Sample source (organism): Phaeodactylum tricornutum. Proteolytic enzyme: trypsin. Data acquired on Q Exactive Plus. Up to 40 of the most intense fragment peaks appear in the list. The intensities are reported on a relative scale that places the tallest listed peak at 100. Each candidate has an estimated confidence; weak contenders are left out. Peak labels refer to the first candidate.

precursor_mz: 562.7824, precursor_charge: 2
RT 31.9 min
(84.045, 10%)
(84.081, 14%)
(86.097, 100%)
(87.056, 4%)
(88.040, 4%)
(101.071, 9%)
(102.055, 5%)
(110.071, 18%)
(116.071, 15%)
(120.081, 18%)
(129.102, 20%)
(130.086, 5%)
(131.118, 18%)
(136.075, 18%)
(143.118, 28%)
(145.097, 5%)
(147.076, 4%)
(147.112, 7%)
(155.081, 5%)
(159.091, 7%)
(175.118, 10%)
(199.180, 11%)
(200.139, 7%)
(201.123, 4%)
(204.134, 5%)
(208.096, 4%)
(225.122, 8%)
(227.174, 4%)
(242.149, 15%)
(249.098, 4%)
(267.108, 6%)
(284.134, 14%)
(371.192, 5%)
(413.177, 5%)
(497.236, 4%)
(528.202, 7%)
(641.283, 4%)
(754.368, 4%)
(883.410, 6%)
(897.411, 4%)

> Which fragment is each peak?
imm(E-H2O): 84.045
imm(L/I): 86.097
imm(D): 88.040
imm(Q): 101.071
imm(E): 102.055
imm(H): 110.071
y1: 147.076
internal-LI-CO: 199.180
b2-NH3: 225.122
internal-LI: 227.174
b2: 242.149
y2-NH3: 267.108
y2: 284.134
b3: 371.192
y3: 413.177
y8-H2O++: 497.236
y4: 528.202
y5: 641.283
y6: 754.368
y7: 883.410

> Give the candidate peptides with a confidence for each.
LQELIDEHQ
Confidence: very high